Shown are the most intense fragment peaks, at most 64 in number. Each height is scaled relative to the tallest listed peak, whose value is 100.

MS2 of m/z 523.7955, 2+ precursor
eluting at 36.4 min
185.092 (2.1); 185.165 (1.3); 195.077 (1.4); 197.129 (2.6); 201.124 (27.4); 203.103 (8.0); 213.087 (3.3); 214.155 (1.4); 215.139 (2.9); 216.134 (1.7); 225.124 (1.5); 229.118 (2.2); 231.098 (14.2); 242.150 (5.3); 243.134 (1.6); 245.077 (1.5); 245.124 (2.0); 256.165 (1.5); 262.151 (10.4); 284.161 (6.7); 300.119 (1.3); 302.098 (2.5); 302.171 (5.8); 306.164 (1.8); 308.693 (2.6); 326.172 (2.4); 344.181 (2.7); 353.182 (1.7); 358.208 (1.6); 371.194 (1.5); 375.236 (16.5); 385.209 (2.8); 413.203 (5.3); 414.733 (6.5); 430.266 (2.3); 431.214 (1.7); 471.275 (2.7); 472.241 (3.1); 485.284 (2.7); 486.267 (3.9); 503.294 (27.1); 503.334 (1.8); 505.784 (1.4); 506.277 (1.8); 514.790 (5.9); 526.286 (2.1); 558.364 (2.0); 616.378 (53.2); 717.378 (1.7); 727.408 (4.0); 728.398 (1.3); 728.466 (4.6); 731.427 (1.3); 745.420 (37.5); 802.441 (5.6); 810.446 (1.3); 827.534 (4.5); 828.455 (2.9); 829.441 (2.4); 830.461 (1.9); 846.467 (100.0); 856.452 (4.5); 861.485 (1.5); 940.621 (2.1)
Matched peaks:
y_2: 262.15
y_3: 375.24
y_4: 503.29
y_5: 616.38
y_5++: 308.69
y_6: 745.42
y_7: 846.47
b_2: 201.12
b_3: 302.17
b_4: 431.21
y_2-NH3: 245.12
y_3-NH3: 358.21
y_4-H2O: 485.28
y_4-NH3: 486.27
y_6-H2O: 727.41
y_6-NH3: 728.40
y_7-H2O: 828.46
y_7-NH3: 829.44
y_7-H2O++: 414.73
y_8-H2O++: 471.28
b_3-H2O: 284.16
b_4-H2O: 413.20
b_5-H2O: 526.29
precursor-H2O++: 514.79
internal-LT-H2O: 197.13
internal-TE-CO: 203.10
internal-TE-H2O: 213.09
internal-LQ-CO: 214.16
internal-LT: 215.14
internal-EL-H2O: 225.12
internal-TE: 231.10
internal-LQ: 242.15
internal-EL: 243.13
internal-LTE-H2O: 326.17
internal-LTE: 344.18
internal-ELQ-H2O: 353.18
internal-ELQ: 371.19
internal-TELQ: 472.24
Leading candidate: SLTELQLSR - 99%
Theoretical neutral mass: 1045.5768 Da
Explained intensity: 87%
Bonds covered: 6 of 8
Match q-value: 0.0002
Residues the ladder does not order: S1-L2, S8-R9

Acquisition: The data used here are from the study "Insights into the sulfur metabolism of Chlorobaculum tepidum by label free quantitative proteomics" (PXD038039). The sample comes from Chlorobaculum tepidum TLS. Proteins were subjected to digestion with trypsin. The data were collected using HCD fragmentation.